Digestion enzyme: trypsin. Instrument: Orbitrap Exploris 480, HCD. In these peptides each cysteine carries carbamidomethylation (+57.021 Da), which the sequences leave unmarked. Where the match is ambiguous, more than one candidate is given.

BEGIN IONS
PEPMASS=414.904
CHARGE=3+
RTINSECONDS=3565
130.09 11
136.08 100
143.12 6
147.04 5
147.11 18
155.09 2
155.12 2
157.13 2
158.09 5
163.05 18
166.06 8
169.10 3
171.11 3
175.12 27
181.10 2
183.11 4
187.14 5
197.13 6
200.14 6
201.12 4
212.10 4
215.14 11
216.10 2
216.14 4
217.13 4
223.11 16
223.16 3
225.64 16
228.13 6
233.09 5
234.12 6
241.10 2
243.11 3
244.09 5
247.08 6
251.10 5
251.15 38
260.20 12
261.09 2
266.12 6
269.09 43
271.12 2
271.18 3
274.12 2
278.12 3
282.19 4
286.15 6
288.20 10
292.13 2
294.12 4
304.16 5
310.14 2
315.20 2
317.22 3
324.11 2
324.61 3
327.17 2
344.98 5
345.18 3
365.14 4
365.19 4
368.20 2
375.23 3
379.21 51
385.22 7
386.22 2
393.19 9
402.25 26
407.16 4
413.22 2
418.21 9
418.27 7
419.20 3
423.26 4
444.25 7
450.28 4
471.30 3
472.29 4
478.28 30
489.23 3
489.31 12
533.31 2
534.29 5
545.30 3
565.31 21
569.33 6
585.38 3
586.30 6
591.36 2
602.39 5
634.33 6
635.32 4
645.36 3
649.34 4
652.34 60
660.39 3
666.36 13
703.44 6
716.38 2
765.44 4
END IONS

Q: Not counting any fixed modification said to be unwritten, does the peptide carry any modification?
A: No reportable modification.

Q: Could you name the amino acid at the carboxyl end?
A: Arginine, R.

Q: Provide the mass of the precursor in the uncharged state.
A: Mass (neutral) 1241.690 Da, computed as (m/z − 1.00728) × 3.

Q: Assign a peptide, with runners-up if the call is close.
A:
- IHQVISYNLR	0.99

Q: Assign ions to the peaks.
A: [(175.12, "y1"), (288.20, "y2"), (402.25, "y3"), (565.31, "y4"), (652.34, "y5"), (251.15, "b2"), (379.21, "b3"), (478.28, "b4"), (591.36, "b5"), (158.09, "y1-NH3"), (271.18, "y2-NH3"), (385.22, "y3-NH3"), (634.33, "y5-H2O"), (660.39, "b6-H2O"), (223.16, "a2"), (450.28, "a4"), (183.11, "internal IS-H2O"), (200.14, "internal QV-CO"), (201.12, "internal IS"), (223.11, "internal SY-CO"), (228.13, "internal QV"), (233.09, "internal SY-H2O"), (251.10, "internal SY"), (266.12, "internal HQ"), (278.12, "internal YN"), (365.14, "internal SYN"), (365.19, "internal HQV"), (136.08, "imm Y")]

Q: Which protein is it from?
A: Serine protease nudel (692672, A0A8R2C6P3), residues 1265 to 1274; it is shared, with other genes numbering 1.

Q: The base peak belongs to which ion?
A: m/z 136.08 is assigned as imm Y, that is, the immonium ion of tyrosine.

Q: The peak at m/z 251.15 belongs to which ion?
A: mz=251.15; ion=b2; description=the first 2 residues (IH), charge 1+